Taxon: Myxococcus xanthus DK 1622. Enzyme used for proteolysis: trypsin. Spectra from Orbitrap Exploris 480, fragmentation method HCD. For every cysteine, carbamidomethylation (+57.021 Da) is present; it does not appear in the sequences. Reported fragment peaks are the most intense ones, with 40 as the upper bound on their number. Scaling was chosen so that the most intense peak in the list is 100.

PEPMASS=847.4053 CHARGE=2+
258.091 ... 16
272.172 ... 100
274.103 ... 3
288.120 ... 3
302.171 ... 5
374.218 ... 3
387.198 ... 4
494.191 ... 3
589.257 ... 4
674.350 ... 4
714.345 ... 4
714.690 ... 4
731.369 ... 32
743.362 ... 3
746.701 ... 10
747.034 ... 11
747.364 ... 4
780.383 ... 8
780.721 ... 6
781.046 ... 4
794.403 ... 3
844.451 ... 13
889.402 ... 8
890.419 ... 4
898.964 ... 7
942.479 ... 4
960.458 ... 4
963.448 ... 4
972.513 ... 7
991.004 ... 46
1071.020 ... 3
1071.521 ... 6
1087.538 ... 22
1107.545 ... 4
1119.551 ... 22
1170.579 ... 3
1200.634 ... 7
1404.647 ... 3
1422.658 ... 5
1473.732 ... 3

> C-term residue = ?
Arginine, written R.

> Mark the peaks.
y2 +PR 272.17, y3 +D 387.20, y6 +SSI 674.35, y7 +G 731.37, y8 +I 844.45, y9 +Q 972.51, y10 +D 1087.54, y11 +I 1200.63, y14 +N[+0.9840]GT 1473.73, b5 494.19, b9 963.45, b14 1422.66, y7-NH3 714.35, b6-H2O 589.26, b14-H2O 1404.65, internal-N[+0.9840]GT 274.10

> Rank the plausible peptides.
GYN[+0.9840]GTIDQIGSSIDPR
Match confidence: fairly confident

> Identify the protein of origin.
Lipoprotein (MXAN_6622, Q1CXY3), residues 76 to 91.

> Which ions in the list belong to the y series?
y2, y3, y6, y7, y8, y9, y10, y11 and y14.

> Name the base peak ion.
You are looking at y2 at m/z 272.172, which corresponds to the last 2 residues (PR), charge 1+.